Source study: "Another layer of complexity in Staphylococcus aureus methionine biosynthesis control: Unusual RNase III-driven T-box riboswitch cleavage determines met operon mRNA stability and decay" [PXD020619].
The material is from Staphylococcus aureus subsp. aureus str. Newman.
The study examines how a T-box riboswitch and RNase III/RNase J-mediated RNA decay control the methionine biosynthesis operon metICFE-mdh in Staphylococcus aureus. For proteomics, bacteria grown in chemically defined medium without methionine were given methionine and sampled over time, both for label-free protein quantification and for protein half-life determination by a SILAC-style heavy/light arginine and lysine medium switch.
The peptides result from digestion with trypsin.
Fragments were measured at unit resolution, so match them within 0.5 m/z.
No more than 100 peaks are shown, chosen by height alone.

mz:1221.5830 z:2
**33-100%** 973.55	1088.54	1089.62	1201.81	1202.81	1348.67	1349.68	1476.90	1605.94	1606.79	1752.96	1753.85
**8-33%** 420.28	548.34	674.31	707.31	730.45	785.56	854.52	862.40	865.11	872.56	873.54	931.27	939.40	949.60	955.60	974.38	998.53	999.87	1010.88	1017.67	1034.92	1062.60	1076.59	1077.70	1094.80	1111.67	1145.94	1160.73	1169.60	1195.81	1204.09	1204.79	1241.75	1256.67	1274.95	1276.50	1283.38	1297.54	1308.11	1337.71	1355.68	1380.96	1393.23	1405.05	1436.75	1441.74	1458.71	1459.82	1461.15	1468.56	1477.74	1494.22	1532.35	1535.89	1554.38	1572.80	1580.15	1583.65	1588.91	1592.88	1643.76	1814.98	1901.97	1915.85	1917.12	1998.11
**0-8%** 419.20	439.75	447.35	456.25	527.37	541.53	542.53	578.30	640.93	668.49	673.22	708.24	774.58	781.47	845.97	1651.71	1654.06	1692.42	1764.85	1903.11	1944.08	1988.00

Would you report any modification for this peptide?
Yes, the peptide is modified: a heavy SILAC label on K20.

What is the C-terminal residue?
Lysine (K).

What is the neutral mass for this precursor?
In daltons, 2441.151, from (m/z − 1.00728) × 2.

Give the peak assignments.
541.53  y_4
785.56  y_6 +DE
872.56  y_7 +S
973.55  y_8 +T
1088.54  y_9 +D
1201.81  y_10 +L
1348.67  y_11 +F
1476.90  y_12 +Q
1605.94  y_13 +E
1752.96  y_14 +F
1915.85  y_15 +Y
456.25  b_4
527.37  b_5 +A
1094.80  b_9
1241.75  b_10 +F
1901.97  b_16
854.52  y_7-H2O
955.60  y_8-H2O
1459.82  y_12-NH3
1588.91  y_13-NH3
673.22  b_6-NH3
949.60  b_8-NH3
1076.59  b_9-H2O
1077.70  b_9-NH3
1337.71  b_11-NH3
873.54  y_7 13C
974.38  y_8 13C
1089.62  y_9 13C
1202.81  y_10 13C
1349.68  y_11 13C
1477.74  y_12 13C
1753.85  y_14 13C
1903.11  b_16 13C

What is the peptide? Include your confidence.
IIDNAYFEQFLDTSDEWISK[Label:13C(6)15N(2)]
Assignment confidence: very high, 99%

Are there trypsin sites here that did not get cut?
It has none.

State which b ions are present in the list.
b4, b5, b9, b10 and b16.

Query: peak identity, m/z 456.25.
The ion at m/z 456.25 is b_4, corresponding to the first 4 residues (IIDN), charge 1+.